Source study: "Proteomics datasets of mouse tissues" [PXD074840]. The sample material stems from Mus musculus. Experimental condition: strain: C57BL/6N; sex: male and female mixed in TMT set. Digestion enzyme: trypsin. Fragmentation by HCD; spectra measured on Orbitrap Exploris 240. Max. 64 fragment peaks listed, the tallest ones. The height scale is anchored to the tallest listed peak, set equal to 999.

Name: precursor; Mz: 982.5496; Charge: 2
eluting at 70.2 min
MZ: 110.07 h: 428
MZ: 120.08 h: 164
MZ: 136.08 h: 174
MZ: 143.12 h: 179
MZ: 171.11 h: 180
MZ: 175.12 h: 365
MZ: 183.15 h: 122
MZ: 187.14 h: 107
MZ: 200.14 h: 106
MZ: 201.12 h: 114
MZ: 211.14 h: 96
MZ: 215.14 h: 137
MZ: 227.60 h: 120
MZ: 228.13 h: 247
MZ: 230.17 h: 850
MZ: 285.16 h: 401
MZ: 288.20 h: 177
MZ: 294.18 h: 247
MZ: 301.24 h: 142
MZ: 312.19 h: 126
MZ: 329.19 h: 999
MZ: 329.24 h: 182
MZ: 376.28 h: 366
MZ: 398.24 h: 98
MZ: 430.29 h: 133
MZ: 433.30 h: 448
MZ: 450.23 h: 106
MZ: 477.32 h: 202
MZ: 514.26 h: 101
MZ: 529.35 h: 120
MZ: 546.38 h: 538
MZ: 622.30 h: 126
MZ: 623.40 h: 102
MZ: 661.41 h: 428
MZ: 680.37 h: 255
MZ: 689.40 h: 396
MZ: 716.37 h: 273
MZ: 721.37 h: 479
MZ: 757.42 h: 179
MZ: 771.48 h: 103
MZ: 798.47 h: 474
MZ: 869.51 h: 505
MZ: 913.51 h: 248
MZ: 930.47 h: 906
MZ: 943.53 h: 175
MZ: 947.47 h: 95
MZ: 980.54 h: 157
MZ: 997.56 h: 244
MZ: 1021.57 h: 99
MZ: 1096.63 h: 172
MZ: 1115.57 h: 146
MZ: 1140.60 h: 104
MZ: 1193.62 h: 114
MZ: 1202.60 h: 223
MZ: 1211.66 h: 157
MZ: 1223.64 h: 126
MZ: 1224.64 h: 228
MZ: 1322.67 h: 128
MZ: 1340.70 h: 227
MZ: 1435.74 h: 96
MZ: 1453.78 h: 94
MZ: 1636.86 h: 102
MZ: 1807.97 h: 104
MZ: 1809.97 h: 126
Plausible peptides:
  [TMT6plex]-VTVLEGDILDTQYLR	highly likely, 90%
Formula: C85[13C]4H147N20[15N]O28
Precursor mass error: +0.9 ppm
Explained intensity: 20%
Measured neutral mass: 1963.085 Da
Identified fragments:
MZ: 110.07 h: 428 assignment: ?
MZ: 120.08 h: 164 assignment: ?
MZ: 136.08 h: 174 assignment: imm(Y)
MZ: 143.12 h: 179 assignment: ?
MZ: 171.11 h: 180 assignment: ?
MZ: 175.12 h: 365 assignment: y1
MZ: 183.15 h: 122 assignment: ?
MZ: 187.14 h: 107 assignment: ?
MZ: 200.14 h: 106 assignment: ?
MZ: 201.12 h: 114 assignment: ?
MZ: 211.14 h: 96 assignment: ?
MZ: 215.14 h: 137 assignment: ?
MZ: 227.60 h: 120 assignment: ?
MZ: 228.13 h: 247 assignment: ?
MZ: 230.17 h: 850 assignment: intact tag
MZ: 285.16 h: 401 assignment: ?
MZ: 288.20 h: 177 assignment: y2
MZ: 294.18 h: 247 assignment: ?
MZ: 301.24 h: 142 assignment: a1
MZ: 312.19 h: 126 assignment: ?
MZ: 329.19 h: 999 assignment: ?
MZ: 329.24 h: 182 assignment: b1
MZ: 376.28 h: 366 assignment: ?
MZ: 398.24 h: 98 assignment: ?
MZ: 430.29 h: 133 assignment: b2
MZ: 433.30 h: 448 assignment: ?
MZ: 450.23 h: 106 assignment: ?
MZ: 477.32 h: 202 assignment: ?
MZ: 514.26 h: 101 assignment: ?
MZ: 529.35 h: 120 assignment: b3
MZ: 546.38 h: 538 assignment: ?
MZ: 622.30 h: 126 assignment: ?
MZ: 623.40 h: 102 assignment: ?
MZ: 661.41 h: 428 assignment: ?
MZ: 680.37 h: 255 assignment: y5
MZ: 689.40 h: 396 assignment: ?
MZ: 716.37 h: 273 assignment: ?
MZ: 721.37 h: 479 assignment: ?
MZ: 757.42 h: 179 assignment: ?
MZ: 771.48 h: 103 assignment: b5
MZ: 798.47 h: 474 assignment: ?
MZ: 869.51 h: 505 assignment: ?
MZ: 913.51 h: 248 assignment: ?
MZ: 930.47 h: 906 assignment: ?
MZ: 943.53 h: 175 assignment: b7
MZ: 947.47 h: 95 assignment: ?
MZ: 980.54 h: 157 assignment: ?
MZ: 997.56 h: 244 assignment: ?
MZ: 1021.57 h: 99 assignment: y8
MZ: 1096.63 h: 172 assignment: ?
MZ: 1115.57 h: 146 assignment: ?
MZ: 1140.60 h: 104 assignment: ?
MZ: 1193.62 h: 114 assignment: y10
MZ: 1202.60 h: 223 assignment: ?
MZ: 1211.66 h: 157 assignment: ?
MZ: 1223.64 h: 126 assignment: ?
MZ: 1224.64 h: 228 assignment: ?
MZ: 1322.67 h: 128 assignment: ?
MZ: 1340.70 h: 227 assignment: ?
MZ: 1435.74 h: 96 assignment: y12
MZ: 1453.78 h: 94 assignment: ?
MZ: 1636.86 h: 102 assignment: ?
MZ: 1807.97 h: 104 assignment: ?
MZ: 1809.97 h: 126 assignment: ?
Probably mixed in: [TMT6plex]-DNYVPEVSALDQEIIEVDPDTK[TMT6plex], 3+, precursor 983.18. Ions: y1 376.28, y2 477.32, b3 622.30, y4 689.40, b4 721.37, b6 947.47